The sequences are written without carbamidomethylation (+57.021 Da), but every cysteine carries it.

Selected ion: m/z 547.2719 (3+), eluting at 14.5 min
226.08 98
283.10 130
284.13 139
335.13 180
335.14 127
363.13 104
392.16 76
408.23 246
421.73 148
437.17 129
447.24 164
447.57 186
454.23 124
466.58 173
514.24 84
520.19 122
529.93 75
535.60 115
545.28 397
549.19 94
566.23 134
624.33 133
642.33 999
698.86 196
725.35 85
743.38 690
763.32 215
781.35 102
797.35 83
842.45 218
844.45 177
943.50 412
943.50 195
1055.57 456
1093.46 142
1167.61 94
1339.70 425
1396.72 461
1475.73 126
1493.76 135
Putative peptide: ENGPGEITVTPHFGGK
How sure: almost certain
PTMs: none
Molecular formula: C72H110N20O24
Monoisotopic mass: 1638.8002 Da
Precursor error: -3.8 ppm
Cleavages seen: 8 of 15
Protein: Oxidoreductase domain protein (Amuc_2166, B2UPU5)
Protein positions: 342-357
Precursor neutral mass: 1638.794 Da
Ion assignments:
642.33 → y6
743.38 → y7
1396.72 → y14
1339.70 → y13
943.50 → y9
545.28 → y5
408.23 → y4
842.45 → y8
698.86 → y14²⁺
447.57 → y13³⁺ 13C
447.24 → y13³⁺
421.73 → y8²⁺
566.23 → b6-H2O
283.10 → b3-H2O
437.17 → b5-H2O
226.08 → b2-H2O
1167.61 → y11-H2O

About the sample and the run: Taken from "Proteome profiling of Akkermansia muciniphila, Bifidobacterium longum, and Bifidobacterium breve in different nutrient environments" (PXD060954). Source organism: Akkermansia muciniphila ATCC BAA-835. Conditions of this sample: strain: ATCC BAA-835; treatment: monoculture; medium: BHI base medium; material: cell pellet; time: 24 h. Cleavage enzyme: trypsin. Measurements were performed with timsTOF Pro as the instrument.